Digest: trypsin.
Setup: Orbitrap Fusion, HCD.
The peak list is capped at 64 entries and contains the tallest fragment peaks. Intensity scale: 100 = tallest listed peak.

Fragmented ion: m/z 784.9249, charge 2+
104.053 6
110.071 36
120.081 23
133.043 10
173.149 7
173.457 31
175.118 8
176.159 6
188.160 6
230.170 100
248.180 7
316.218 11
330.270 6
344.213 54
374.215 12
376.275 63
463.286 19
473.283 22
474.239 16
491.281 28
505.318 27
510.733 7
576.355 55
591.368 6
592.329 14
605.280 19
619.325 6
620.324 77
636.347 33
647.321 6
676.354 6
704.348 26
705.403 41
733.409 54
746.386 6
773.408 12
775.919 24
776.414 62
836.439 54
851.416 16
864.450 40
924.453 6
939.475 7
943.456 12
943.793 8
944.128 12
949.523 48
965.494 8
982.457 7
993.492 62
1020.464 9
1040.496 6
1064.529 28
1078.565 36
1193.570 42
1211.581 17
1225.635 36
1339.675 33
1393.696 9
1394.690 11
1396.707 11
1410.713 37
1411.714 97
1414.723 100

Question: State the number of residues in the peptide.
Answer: Peptide length = 9 residues.

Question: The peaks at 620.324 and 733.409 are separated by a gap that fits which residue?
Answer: With a residue mass of 113.084, leucine or isoleucine (L/I) matches the gap of 113.085.

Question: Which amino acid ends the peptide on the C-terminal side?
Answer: Lysine (K).

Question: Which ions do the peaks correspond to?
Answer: y1 = 376.275, y2 = 505.318, y3 = 576.355, y4 = 705.403, y5 = 836.439, y6 = 949.523, y7 = 1078.565, y8 = 1225.635, b1 = 344.213, b2 = 491.281, b3 = 620.324, b4 = 733.409, b5 = 864.450, b6 = 993.492, b7 = 1064.529, b8 = 1193.570, a1 = 316.218, a2 = 463.286, a3 = 592.329, a6 = 965.494, precursor-H2O(2+) = 775.919, precursor-NH3(2+) = 776.414, M immonium = 104.053, F immonium = 120.081, whole tag = 230.170

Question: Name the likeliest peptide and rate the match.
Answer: [+229.1629]-NFELMEAEK[+229.1629]
Confidence: almost certain, 99%